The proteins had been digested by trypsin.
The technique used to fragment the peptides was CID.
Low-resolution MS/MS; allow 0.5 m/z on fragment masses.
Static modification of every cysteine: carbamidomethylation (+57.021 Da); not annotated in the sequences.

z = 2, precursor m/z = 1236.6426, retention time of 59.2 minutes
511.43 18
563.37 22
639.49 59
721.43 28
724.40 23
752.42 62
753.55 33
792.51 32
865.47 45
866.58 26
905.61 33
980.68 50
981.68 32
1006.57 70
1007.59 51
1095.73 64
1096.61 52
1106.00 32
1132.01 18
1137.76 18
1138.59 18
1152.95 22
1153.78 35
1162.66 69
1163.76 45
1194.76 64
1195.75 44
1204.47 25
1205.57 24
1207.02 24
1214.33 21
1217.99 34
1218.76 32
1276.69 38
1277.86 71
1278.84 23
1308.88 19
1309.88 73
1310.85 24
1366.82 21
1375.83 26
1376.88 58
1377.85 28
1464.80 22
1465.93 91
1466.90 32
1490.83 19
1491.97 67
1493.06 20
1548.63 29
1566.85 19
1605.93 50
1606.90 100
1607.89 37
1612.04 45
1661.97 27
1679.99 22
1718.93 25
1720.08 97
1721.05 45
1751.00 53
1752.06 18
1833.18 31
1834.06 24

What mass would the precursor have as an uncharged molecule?
2471.271 Da, from (m/z − 1.00728) × 2.

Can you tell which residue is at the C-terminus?
Lysine, symbol K.

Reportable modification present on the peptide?
Yes. What should be reported: formylation on the N-terminus.

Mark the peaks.
563.37,y5
721.43,y7
792.51,y8
905.61,y9
1006.57,y10
1162.66,y12
1276.69,y13
1375.83,y14
1490.83,y15
1605.93,y16
1718.93,y17
980.68,y19(2+)
1007.59,y10 13C
1163.76,y12 13C

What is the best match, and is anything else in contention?
(+27.99)-HIYAQIIDDVNGVTLASASTLDK, 85%

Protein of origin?
Large ribosomal subunit protein uL18 (rplR, P46899), residues 39 to 61.

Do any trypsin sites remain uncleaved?
No missed sites.